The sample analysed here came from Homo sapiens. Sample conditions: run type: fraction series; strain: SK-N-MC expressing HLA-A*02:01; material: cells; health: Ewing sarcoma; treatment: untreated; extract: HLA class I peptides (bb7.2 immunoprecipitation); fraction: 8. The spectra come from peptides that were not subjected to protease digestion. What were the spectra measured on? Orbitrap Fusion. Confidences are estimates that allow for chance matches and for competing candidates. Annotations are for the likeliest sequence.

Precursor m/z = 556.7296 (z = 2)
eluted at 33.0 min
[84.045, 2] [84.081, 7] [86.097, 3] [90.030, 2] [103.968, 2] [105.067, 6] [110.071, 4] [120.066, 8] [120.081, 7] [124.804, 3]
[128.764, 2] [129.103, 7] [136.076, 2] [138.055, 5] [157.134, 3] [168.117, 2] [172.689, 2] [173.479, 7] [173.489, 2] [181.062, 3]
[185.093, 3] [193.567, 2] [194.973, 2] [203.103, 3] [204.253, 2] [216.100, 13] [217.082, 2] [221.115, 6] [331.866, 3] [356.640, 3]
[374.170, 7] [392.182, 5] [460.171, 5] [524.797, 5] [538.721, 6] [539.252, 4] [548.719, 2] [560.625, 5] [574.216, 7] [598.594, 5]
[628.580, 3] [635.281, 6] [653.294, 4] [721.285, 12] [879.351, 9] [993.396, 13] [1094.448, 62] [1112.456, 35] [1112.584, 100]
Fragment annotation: 120.066 = y1, 221.115 = y2, 392.182 = y4, 539.252 = y5, 653.294 = y6, 216.100 = b2, 460.171 = b4, 574.216 = b5, 721.285 = b6, 993.396 = b9, 203.103 = y2-H2O, 374.170 = y4-H2O, 635.281 = y6-H2O, 879.351 = y8-H2O, 1112.456 = prec, 84.045 = imm. E-H2O, 120.081 = imm. F
Candidate peptides: {"SQDENFGNTT": "99%"}
Calculated mass: 1111.4418 Da | Explained intensity: 35% | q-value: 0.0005 | Protein's organism: Homo sapiens | Measured neutral mass: 1111.445 Da | Residues the ladder does not order: S1-Q2, D3-E4, G7-N8